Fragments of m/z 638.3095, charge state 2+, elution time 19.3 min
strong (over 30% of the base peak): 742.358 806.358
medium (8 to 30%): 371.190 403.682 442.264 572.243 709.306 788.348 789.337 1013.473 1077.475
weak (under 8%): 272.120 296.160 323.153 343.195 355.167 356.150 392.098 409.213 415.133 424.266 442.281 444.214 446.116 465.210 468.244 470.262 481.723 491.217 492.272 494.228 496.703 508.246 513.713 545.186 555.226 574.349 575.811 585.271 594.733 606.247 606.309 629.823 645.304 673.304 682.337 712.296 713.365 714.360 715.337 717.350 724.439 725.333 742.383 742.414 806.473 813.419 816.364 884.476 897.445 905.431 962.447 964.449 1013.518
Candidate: VVDGVPHYM[+15.9949]SR, probability 0.99
Modifications: oxidation on M9; Formula: C55H86N16O17S; Monoisotopic mass: 1274.6078 Da; Precursor mass error: -2.6 ppm; Cleavages seen: 6 of 10; From protein: Zona pellucida glycoprotein d (zpd, A0A8C9Y5N5); Protein positions: 105-115; Precursor neutral mass: 1274.604 Da
Ion assignments:
- 572.243: y4
- 709.306: y5
- 806.358: y6
- 403.682: y6++
- 905.431: y7
- 962.447: y8
- 481.723: y8++
- 1077.475: y9
- 371.190: b4
- 470.262: b5
- 508.246: y4-CH4SO
- 555.226: y4-NH3
- 645.304: y5-CH4SO
- 742.358: y6-CH4SO
- 788.348: y6-H2O
- 789.337: y6-NH3
- 444.214: y7-H2O++
- 1013.473: y9-CH4SO
- 296.160: b3-H2O
- 343.195: a4
- 442.264: a5
- 606.309: prec-CH4SO++

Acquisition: The protein sample was treated with trypsin for digestion. Measured on timsTOF Pro.